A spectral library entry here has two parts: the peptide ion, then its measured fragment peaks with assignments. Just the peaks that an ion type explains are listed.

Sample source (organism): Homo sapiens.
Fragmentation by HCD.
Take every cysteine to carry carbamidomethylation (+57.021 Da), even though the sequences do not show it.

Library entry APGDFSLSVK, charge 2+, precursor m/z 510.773
120.082 0.025 (imm F)
129.103 0.032 (y1-H2O)
130.087 0.017 (y1-NH3)
141.103 0.109 (a2)
147.114 0.044 (y1)
155.083 0.016 (internal PG)
169.098 0.075 (b2)
270.108 0.030 (internal PGD)
333.214 0.029 (y3)
341.146 0.034 (b4)
475.255 1.000 (y9++)
501.769 0.018 (parent-H2O++)
533.333 0.036 (y5)
680.398 0.086 (y6)
795.426 0.051 (y7)
852.449 0.344 (y8)
949.498 0.053 (y9)
Est. probability: 0.99

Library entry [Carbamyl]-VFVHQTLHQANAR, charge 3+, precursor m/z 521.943
110.072 1.000 (imm H)
112.086 0.044 (imm R-NH3)
115.087 0.414 (a1)
120.081 0.801 (imm F)
143.082 0.259 (b1)
158.092 0.074 (y1-NH3)
175.119 0.245 (y1)
209.139 0.045 (internal VH-CO)
219.149 0.255 (internal FV-CO)
237.135 0.169 (internal VH)
247.143 0.116 (internal FV)
266.124 0.235 (internal HQ)
290.149 0.190 (b2)
343.174 0.047 (y3-NH3)
348.680 0.149 (y6++)
360.199 0.057 (y3)
367.172 0.045 (internal HQT)
384.201 0.096 (internal FVH)
392.539 0.182 (y10+++)
431.237 0.258 (y4)
480.257 0.067 (internal HQTL)
510.770 0.133 (y9-H2O++)
511.266 0.145 (y9-NH3++)
519.777 0.070 (y9++)
542.267 0.078 (y5-NH3)
559.294 0.396 (y5)
579.795 0.055 (y10-NH3++)
588.305 0.294 (y10++)
637.839 0.045 (y11++)
638.343 0.055 (y11++ isotope)
696.355 0.261 (y6)
809.435 0.115 (y7)
910.487 0.281 (y8)
1038.543 0.223 (y9)
Est. probability: 0.99